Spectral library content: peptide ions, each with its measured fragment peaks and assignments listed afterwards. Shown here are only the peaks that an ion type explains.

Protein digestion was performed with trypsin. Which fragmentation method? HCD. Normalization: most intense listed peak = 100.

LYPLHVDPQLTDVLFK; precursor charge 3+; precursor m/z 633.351
136.076	100	immonium Y
147.113	24	y1
249.160	72	a2
277.155	13	b2
294.181	24	y2
348.203	15	internal PLH
352.161	14	internal HVD
407.266	8	y3
447.272	9	internal PLHV
506.336	10	y4
562.302	26	internal PLHVD
706.393	8	y12++
722.413	16	y6
835.490	10	y7
836.501	10	y7 iso1
1060.602	25	y9
1175.633	10	y10
1274.694	7	y11
Confidence: confident, 99%

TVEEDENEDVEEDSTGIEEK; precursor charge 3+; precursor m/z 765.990
173.129	100	a2
201.124	48	b2
227.067	15	internal ED-H2O
229.119	13	internal VE
241.083	42	internal EE-H2O
244.094	17	internal EN
245.077	33	internal ED
258.146	22	y2-H2O
259.092	25	internal EE
276.155	32	y2
330.167	17	b3
356.109	36	internal EED-H2O
359.120	24	internal DEN
374.119	22	internal EED
387.189	49	y3-H2O
405.199	42	y3
459.209	15	b4
488.163	14	internal EDEN
518.286	17	y4
574.240	16	b5
575.308	65	y5
676.351	46	y6
703.278	15	b6
763.385	57	y7
946.365	21	b8
989.445	19	y9-H2O
1007.454	70	y9
1044.376	12	b9-NH3
1061.389	39	b9
1118.491	26	y10-H2O
1119.478	11	y10-NH3
1136.499	70	y10
1235.576	14	y11
Confidence: confident, 99%

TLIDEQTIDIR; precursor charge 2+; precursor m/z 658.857
101.072	12	immonium Q
102.055	5	immonium E
175.119	22	y1
187.144	100	a2
197.129	4	b2-H2O
199.180	8	internal LI-CO
201.124	8	internal ID-CO
215.139	55	b2
227.176	5	internal LI
229.119	7	internal ID
245.077	4	internal DE
288.203	54	y2
358.161	4	internal IDE
403.232	9	y3
516.313	5	y4
617.363	12	y5
728.395	4	y6-NH3
745.422	11	y6
874.465	17	y7
989.491	42	y8
1102.577	31	y9
Confidence: confident, 99%

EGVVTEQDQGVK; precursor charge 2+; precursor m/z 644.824
101.071	10	immonium Q
102.056	8	a1
129.103	18	y1-H2O
130.087	10	y1-NH3
147.113	25	y1
157.097	4	internal GV
159.077	5	a2
169.061	18	b2-H2O
171.149	10	internal VV-CO
173.129	9	internal VT-CO
183.113	5	internal VT-H2O
187.072	83	b2
199.143	6	internal VV
201.124	14	internal VT
203.103	6	internal TE-CO
231.098	7	internal TE
244.092	9	internal QD
246.181	6	y2
256.163	4	internal GVV
258.146	11	a3
268.129	22	b3-H2O
286.140	62	b3
300.191	5	internal VVT
303.203	21	y3
367.198	5	b4-H2O
385.209	11	b4
400.185	5	internal DQGV
414.235	16	y4-NH3
431.260	24	y4
468.249	9	b5-H2O
474.185	4	internal TEQD
546.288	16	y5
657.320	11	y6-NH3
674.348	27	y6
785.372	6	y7-H2O
803.385	35	y7
904.436	100	y8
1003.509	42	y9
Confidence: confident, 99%